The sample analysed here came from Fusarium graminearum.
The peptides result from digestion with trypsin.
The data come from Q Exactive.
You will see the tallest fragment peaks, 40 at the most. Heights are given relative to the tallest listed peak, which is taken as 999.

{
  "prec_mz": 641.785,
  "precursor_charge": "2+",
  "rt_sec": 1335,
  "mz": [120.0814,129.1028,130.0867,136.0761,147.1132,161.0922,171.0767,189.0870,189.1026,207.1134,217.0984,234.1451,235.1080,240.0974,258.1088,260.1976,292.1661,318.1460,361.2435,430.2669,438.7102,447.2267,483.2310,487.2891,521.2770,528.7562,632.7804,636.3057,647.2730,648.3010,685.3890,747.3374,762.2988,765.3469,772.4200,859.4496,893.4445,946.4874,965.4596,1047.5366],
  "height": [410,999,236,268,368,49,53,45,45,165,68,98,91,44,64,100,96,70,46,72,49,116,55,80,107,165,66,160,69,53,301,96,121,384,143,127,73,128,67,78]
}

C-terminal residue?
The residue is lysine (K).

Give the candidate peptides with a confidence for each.
(-17.03)-QDYKEDC(+57.02)TLK
Confidence in the match: very strong

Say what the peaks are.
129.1028 [y1-H2O] | 130.0867 [y1-NH3] | 136.0761 [Imm-Y] | 147.1132 [y1] | 260.1976 [y2] | 292.1661 [int(YK)] | 361.2435 [y3] | 438.7102 [y7-NH3 2+] | 447.2267 [y7 2+] | 521.2770 [y4] | 528.7562 [y8 2+] | 632.7804 [p-H2O 2+] | 636.3057 [y5] | 647.2730 [b5] | 747.3374 [y6-H2O] | 762.2988 [b6] | 765.3469 [y6] | 893.4445 [y7]

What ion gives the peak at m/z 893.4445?
m/z 893.4445 is y7: the last 7 residues (KEDCTLK), charge 1+.